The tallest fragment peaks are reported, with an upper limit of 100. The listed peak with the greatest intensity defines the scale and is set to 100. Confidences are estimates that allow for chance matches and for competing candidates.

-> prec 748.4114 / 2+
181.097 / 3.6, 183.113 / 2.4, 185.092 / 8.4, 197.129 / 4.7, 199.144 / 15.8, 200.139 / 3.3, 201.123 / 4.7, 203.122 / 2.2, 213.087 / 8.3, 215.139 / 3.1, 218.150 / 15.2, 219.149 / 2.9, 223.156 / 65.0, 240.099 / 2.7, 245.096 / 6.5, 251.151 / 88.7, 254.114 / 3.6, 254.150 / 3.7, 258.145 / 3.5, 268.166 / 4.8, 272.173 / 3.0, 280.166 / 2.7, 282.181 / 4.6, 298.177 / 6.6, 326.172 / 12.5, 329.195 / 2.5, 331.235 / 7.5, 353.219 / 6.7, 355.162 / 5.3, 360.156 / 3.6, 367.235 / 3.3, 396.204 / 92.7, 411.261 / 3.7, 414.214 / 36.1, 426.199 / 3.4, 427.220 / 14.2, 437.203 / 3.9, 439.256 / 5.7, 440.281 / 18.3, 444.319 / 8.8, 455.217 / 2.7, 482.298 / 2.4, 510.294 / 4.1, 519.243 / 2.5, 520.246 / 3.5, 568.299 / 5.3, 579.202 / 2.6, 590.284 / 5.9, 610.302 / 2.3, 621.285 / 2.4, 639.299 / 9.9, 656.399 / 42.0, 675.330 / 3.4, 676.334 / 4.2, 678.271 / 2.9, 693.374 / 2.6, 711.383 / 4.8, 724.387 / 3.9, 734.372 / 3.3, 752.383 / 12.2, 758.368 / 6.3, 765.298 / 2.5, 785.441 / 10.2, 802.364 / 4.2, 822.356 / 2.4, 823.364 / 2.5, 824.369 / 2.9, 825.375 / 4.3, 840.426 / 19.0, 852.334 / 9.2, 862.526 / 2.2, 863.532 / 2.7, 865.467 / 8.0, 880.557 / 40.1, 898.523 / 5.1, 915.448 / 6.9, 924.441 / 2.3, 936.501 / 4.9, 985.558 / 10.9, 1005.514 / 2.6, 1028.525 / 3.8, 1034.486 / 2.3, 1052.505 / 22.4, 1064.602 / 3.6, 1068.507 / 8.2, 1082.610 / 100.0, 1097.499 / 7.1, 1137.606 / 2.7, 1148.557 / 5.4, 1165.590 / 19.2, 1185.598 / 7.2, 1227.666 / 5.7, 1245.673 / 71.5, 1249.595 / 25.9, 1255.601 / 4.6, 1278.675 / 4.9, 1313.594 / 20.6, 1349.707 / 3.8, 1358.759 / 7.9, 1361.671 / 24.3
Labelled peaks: 218.15 -> y2 | 331.24 -> y3 | 444.32 -> y4 | 656.40 -> y6 | 785.44 -> y7 | 898.52 -> y8 | 985.56 -> y9 | 1082.61 -> y10 | 1245.67 -> y11 | 1358.76 -> y12 | 251.15 -> b2 | 414.21 -> b3 | 711.38 -> b6 | 840.43 -> b7 | 1052.51 -> b9 | 1165.59 -> b10 | 1278.68 -> b11 | 1349.71 -> b12 | 200.14 -> y2-H2O | 201.12 -> y2-NH3 | 1064.60 -> y10-H2O | 1227.67 -> y11-H2O | 396.20 -> b3-H2O | 693.37 -> b6-H2O | 1034.49 -> b9-H2O | 223.16 -> a2 | 185.09 -> int PS | 213.09 -> int PD | 280.17 -> int PSI-H2O | 298.18 -> int PSI | 326.17 -> int PDI | 427.22 -> int PSIE | 439.26 -> int PDII | 455.22 -> int IEPD | 510.29 -> int PDIIA | 639.30 -> int PSIEPD
Peptide: HLYPSIEPDIIAK (99%)
PTMs: none
Molecular formula: C70H110N16O20
Theoretical neutral mass: 1494.8082 Da
Cleavages seen: 11 of 12
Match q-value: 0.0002
Order not shown by the fragments: P8-D9

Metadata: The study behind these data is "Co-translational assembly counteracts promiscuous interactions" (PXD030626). In terms of species, the sample is from Saccharomyces cerevisiae. The sample: material: affinity pull-down eluate. The protease here was trypsin. The instrument used was Orbitrap Fusion Lumos. Peaks come from MaxQuant's processed lists, in which most multiply charged fragments are given as 1+.